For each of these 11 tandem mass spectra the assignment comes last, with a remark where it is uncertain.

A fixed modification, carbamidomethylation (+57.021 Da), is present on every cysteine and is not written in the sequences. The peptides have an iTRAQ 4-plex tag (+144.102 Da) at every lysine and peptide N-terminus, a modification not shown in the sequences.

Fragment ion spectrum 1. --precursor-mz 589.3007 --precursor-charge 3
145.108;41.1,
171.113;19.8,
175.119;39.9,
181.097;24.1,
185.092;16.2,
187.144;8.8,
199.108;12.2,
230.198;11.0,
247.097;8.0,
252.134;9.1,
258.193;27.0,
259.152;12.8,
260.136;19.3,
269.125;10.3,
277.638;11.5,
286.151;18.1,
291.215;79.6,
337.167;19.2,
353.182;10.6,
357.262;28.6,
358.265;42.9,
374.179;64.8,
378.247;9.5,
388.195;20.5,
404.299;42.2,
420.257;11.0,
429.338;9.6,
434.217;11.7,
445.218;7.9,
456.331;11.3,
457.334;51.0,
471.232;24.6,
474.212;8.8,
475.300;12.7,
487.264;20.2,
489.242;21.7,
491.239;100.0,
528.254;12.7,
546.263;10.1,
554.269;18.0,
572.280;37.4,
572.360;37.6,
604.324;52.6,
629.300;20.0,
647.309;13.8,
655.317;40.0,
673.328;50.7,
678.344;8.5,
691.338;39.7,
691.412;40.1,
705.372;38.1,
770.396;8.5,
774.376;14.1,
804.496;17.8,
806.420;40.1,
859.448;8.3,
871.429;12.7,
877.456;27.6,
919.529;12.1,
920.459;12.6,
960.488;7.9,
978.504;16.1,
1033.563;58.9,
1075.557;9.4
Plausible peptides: unassigned

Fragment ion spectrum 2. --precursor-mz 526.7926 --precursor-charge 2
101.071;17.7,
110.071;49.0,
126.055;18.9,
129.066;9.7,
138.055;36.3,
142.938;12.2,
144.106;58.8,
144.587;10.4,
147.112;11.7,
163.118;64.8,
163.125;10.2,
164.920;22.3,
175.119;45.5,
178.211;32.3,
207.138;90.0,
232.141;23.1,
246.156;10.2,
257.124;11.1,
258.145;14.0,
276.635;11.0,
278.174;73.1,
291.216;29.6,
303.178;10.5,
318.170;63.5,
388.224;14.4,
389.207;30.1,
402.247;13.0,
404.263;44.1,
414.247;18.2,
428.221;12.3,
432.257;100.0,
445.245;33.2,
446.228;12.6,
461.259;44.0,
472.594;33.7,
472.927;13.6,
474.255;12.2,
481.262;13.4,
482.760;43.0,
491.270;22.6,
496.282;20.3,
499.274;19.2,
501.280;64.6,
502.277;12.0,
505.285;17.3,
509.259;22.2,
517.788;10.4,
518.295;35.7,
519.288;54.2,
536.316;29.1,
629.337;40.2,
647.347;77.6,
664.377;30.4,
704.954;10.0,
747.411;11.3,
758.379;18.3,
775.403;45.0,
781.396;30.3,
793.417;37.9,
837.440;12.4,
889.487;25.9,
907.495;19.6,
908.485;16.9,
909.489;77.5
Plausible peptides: no confident match

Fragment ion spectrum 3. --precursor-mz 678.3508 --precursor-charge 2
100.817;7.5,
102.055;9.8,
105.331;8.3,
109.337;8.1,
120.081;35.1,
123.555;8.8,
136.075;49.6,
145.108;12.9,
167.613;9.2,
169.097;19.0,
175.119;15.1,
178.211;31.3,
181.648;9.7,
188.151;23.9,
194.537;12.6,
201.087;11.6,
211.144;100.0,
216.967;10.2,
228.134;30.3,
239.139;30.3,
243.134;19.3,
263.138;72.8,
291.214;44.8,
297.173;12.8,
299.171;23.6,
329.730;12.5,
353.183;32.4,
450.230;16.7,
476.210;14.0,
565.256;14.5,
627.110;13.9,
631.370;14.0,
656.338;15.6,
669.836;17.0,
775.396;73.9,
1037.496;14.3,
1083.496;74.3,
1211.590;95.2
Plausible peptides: not identified

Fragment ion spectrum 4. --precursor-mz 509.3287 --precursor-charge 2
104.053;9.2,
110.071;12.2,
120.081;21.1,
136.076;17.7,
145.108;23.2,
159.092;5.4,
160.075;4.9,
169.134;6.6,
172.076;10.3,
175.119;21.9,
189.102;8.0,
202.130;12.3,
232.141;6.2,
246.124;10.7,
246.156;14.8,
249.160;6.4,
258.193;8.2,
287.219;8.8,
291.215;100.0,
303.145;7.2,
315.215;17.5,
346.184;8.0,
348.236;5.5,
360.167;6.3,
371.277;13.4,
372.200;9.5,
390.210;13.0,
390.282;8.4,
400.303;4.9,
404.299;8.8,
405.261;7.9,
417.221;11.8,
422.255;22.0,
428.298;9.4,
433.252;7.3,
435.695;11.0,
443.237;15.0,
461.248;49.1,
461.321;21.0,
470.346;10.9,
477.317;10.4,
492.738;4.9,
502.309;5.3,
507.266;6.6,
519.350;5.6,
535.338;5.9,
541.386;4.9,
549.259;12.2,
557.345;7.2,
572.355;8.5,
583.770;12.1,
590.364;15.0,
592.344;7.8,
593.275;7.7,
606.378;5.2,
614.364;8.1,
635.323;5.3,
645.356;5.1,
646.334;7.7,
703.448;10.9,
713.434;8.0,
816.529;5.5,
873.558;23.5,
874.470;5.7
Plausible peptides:
* GLLEGIK, probability 90%
Calculated monoisotopic mass: 1016.6474 Da; Intensity explained: 34%
Labelled peaks: y1 at 291.215 | y2 at 404.299 | y3 at 461.321 | y4 at 590.364 | y5 at 703.448 | y6 at 816.529 | b1 at 202.130 | b2 at 315.215 | b3 at 428.298 | b4 at 557.345 | b5 at 614.364 | y4-H2O at 572.355 | a2 at 287.219 | a3 at 400.303 | tag ion at 145.108

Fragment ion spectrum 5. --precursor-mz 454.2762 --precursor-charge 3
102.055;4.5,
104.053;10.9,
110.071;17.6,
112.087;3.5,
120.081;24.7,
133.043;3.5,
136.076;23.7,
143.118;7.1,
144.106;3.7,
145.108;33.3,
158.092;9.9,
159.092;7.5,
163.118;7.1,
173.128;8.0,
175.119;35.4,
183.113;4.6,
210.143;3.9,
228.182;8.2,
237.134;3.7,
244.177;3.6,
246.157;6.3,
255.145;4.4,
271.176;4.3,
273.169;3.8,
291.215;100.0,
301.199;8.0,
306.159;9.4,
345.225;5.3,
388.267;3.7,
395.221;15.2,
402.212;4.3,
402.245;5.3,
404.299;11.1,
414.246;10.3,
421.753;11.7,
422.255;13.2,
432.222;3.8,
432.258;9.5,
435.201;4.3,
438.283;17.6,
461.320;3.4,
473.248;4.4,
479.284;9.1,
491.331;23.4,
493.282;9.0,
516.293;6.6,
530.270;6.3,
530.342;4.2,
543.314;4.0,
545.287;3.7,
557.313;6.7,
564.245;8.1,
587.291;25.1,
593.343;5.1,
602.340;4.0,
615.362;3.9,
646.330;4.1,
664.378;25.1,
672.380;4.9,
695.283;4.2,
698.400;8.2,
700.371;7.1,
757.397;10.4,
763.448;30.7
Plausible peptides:
* QEAGGLGISIK, probability 90%
Calculated monoisotopic mass: 1359.7965 Da; Intensity explained: 34%
Labelled peaks: y1 at 291.215 | y2 at 404.299 | y3 at 491.331 | b1 at 273.169 | b2 at 402.212 | b3 at 473.248 | b4 at 530.270 | b5 at 587.291 | b6 at 700.371 | b7 at 757.397 | a6 at 672.380 | E immonium at 102.055 | tag ion at 145.108

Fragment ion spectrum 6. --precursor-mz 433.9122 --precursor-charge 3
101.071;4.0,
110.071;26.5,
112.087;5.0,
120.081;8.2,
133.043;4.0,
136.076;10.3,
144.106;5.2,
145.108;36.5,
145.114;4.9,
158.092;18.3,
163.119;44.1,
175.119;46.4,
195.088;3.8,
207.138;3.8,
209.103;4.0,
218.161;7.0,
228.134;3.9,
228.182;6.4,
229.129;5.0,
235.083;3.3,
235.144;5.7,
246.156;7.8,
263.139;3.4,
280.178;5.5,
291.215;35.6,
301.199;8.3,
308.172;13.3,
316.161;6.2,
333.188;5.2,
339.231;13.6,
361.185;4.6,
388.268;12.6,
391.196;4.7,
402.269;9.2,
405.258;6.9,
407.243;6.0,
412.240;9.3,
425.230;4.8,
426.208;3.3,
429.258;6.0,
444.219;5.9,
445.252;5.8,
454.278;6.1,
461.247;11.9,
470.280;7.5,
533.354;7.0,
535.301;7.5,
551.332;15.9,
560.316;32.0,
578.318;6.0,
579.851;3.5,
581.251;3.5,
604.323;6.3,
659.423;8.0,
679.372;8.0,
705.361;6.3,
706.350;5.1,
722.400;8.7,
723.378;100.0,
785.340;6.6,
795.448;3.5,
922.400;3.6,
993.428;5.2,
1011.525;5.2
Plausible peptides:
* TDFDKNK, probability 75%
Labelled peaks: y1 at 291.215 | y2 at 405.258 | y3^2+ at 339.231 | y5^2+ at 470.280 | b1 at 246.156 | b2 at 361.185 | a1 at 218.161 | a2 at 333.188 | F immonium at 120.081 | tag ion at 145.108

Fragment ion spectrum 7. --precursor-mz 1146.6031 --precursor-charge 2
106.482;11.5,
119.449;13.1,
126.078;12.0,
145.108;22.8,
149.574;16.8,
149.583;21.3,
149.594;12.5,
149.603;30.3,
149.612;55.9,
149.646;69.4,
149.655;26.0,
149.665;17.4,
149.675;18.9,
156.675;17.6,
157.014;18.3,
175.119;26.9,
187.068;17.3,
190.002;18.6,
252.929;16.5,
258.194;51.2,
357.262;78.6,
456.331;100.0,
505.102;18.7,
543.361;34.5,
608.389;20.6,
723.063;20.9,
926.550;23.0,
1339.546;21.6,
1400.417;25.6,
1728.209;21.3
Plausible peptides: no reliable match

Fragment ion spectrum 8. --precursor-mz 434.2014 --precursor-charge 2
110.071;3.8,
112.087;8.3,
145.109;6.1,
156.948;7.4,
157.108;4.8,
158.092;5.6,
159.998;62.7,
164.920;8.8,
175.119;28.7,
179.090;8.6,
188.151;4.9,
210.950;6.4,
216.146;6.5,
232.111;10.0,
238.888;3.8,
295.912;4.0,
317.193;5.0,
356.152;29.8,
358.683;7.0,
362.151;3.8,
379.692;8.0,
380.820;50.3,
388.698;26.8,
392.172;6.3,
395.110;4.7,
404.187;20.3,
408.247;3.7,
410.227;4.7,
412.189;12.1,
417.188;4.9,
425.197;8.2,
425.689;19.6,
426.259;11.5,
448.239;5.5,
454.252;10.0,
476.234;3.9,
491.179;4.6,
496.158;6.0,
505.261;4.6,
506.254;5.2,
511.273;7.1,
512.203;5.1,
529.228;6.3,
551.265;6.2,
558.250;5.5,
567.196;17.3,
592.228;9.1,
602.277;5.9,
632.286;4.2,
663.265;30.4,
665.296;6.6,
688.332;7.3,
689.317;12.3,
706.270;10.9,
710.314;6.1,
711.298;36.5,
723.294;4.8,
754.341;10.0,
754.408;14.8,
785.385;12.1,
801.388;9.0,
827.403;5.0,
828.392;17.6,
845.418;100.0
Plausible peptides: no reliable match

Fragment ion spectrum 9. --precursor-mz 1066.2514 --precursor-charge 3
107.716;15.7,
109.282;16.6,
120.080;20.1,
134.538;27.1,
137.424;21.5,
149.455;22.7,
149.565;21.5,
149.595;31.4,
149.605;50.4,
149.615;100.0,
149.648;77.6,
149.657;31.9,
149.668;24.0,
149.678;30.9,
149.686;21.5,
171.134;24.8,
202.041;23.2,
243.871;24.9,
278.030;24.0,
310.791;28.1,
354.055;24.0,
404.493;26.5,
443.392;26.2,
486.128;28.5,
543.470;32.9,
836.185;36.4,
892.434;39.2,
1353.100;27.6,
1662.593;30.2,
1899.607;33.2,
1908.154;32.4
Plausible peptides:
* ACSLKTM[Oxidation]STSDPAEVLIKNSQPVK, probability 60%
Labelled peaks: b14^2+ at 892.434

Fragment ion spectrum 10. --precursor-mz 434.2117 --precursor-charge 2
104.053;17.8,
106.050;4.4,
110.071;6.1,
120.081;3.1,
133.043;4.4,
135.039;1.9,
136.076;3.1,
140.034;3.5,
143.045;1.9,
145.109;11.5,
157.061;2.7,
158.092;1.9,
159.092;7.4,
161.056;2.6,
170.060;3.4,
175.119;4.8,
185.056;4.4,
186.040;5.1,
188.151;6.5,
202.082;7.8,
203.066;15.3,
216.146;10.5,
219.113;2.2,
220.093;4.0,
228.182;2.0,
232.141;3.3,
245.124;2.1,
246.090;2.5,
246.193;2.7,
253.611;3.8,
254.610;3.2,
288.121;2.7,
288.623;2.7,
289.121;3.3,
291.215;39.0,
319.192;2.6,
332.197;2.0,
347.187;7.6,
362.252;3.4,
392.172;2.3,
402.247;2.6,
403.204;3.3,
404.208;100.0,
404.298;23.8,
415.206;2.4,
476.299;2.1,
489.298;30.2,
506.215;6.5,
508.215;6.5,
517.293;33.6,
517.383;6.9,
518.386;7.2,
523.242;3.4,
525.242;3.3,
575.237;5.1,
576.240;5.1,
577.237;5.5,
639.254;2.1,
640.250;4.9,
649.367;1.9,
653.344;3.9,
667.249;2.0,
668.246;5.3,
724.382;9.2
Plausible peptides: unidentified

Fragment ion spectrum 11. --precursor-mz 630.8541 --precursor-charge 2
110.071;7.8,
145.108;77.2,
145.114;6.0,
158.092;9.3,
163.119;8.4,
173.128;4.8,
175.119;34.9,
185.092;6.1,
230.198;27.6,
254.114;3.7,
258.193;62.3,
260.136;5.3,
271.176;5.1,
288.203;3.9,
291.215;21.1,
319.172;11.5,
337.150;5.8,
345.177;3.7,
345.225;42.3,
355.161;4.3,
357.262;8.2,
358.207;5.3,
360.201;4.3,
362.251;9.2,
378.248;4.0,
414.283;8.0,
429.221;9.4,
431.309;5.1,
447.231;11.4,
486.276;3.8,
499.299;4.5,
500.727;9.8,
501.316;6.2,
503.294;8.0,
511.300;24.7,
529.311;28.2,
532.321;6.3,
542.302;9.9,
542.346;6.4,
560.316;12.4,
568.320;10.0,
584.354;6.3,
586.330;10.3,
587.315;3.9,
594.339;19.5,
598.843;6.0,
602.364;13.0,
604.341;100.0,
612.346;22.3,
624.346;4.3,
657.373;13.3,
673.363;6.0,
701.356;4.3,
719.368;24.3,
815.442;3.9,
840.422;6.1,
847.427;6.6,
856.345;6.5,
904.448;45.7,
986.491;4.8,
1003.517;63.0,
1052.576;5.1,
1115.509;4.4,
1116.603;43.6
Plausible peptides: no peptide assigned

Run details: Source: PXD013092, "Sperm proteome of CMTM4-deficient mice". Species: Mus musculus. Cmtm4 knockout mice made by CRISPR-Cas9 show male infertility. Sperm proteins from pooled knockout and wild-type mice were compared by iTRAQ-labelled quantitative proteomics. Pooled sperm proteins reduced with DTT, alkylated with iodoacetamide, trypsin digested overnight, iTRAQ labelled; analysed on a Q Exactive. Sample details: material: sperm; itraq mix: Cmtm4 knockout and wild type. Protease for the digest: trypsin. Spectra from Q Exactive.